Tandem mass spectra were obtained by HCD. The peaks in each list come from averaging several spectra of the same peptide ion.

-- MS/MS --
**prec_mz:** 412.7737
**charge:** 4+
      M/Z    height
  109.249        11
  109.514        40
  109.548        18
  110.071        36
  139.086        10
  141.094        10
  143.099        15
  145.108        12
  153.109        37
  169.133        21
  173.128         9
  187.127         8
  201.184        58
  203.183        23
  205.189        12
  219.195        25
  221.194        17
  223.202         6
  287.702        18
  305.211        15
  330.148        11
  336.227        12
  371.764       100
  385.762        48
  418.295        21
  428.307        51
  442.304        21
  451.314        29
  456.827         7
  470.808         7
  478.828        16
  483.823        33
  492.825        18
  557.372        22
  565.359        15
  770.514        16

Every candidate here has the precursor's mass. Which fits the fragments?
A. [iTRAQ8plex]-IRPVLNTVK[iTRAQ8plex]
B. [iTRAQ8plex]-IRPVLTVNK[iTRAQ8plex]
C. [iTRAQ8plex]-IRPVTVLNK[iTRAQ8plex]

Option B, [iTRAQ8plex]-IRPVLTVNK[iTRAQ8plex].

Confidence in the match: near certain
Assigned peaks: b2^2+ 287.70; whole tag 305.21; b3^2+ 336.23; b4^2+ 385.76; b1 418.30; b5^2+ 442.30; y1 451.31; b6-H2O^2+ 483.82; b6^2+ 492.83; b2-NH3 557.37; y2 565.36; b4 770.51